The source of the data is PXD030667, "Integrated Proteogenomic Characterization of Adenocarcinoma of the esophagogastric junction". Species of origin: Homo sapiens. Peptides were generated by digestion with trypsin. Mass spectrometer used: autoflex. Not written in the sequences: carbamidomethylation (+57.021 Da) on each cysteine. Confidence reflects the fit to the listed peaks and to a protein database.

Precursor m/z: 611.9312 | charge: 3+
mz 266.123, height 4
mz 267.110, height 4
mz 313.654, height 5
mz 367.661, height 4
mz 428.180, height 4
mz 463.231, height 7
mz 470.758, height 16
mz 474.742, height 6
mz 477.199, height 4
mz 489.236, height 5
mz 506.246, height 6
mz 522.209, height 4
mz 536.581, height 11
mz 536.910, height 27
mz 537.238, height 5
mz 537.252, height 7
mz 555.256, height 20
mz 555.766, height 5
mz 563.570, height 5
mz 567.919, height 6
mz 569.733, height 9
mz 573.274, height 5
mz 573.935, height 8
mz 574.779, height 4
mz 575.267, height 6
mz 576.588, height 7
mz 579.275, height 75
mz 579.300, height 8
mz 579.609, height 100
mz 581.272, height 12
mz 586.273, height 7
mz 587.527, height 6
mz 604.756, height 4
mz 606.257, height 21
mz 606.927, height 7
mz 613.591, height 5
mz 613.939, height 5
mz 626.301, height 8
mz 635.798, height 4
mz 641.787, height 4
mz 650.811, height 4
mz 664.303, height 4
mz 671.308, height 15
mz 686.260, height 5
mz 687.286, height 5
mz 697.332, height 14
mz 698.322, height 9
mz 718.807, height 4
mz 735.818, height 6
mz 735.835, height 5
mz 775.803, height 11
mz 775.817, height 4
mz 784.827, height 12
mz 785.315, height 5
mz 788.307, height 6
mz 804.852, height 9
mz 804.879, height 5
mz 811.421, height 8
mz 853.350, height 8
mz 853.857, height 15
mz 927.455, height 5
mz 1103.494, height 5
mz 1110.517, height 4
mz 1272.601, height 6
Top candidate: KHEAFES(ph)DLAAHQDR (99%)
Monoisotopic mass: 1832.7843 Da; Share of listed intensity explained: 53%; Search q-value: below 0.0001; Measured neutral mass: 1832.772 Da
Explained peaks:
mz 266.123, height 4, annotation ?
mz 267.110, height 4, annotation ?
mz 313.654, height 5, annotation y(5)++
mz 367.661, height 4, annotation ?
mz 428.180, height 4, annotation ?
mz 463.231, height 7, annotation y(8)++
mz 470.758, height 16, annotation ?
mz 474.742, height 6, annotation ?
mz 477.199, height 4, annotation int. EAFE
mz 489.236, height 5, annotation ?
mz 506.246, height 6, annotation ?
mz 522.209, height 4, annotation ?
mz 536.581, height 11, annotation ?
mz 536.910, height 27, annotation ?
mz 537.238, height 5, annotation ?
mz 537.252, height 7, annotation y(4)-H2O
mz 555.256, height 20, annotation y(4)
mz 555.766, height 5, annotation b(10)-H3PO4++
mz 563.570, height 5, annotation ?
mz 567.919, height 6, annotation ?
mz 569.733, height 9, annotation ?
mz 573.274, height 5, annotation ?
mz 573.935, height 8, annotation ?
mz 574.779, height 4, annotation ?
mz 575.267, height 6, annotation ?
mz 576.588, height 7, annotation ?
mz 579.275, height 75, annotation precursor-H3PO4+++
mz 579.300, height 8, annotation ?
mz 579.609, height 100, annotation precursor-H3PO4+++ 13C
mz 581.272, height 12, annotation ?
mz 586.273, height 7, annotation ?
mz 587.527, height 6, annotation ?
mz 604.756, height 4, annotation b(10)++
mz 606.257, height 21, annotation precursor-NH3+++
mz 606.927, height 7, annotation ?
mz 613.591, height 5, annotation ?
mz 613.939, height 5, annotation ?
mz 626.301, height 8, annotation y(5)
mz 635.798, height 4, annotation y(11)-H3PO4++
mz 641.787, height 4, annotation ?
mz 650.811, height 4, annotation ?
mz 664.303, height 4, annotation ?
mz 671.308, height 15, annotation y(12)-H3PO4++
mz 686.260, height 5, annotation ?
mz 687.286, height 5, annotation ?
mz 697.332, height 14, annotation y(6)
mz 698.322, height 9, annotation ?
mz 718.807, height 4, annotation ?
mz 735.818, height 6, annotation ?
mz 735.835, height 5, annotation y(13)-H3PO4++
mz 775.803, height 11, annotation ?
mz 775.817, height 4, annotation y(13)-H2O++
mz 784.827, height 12, annotation y(13)++
mz 785.315, height 5, annotation ?
mz 788.307, height 6, annotation ?
mz 804.852, height 9, annotation ?
mz 804.879, height 5, annotation ?
mz 811.421, height 8, annotation ?
mz 853.350, height 8, annotation y(14)++
mz 853.857, height 15, annotation y(14)++ 13C
mz 927.455, height 5, annotation ?
mz 1103.494, height 5, annotation ?
mz 1110.517, height 4, annotation b(10)-H3PO4
mz 1272.601, height 6, annotation ?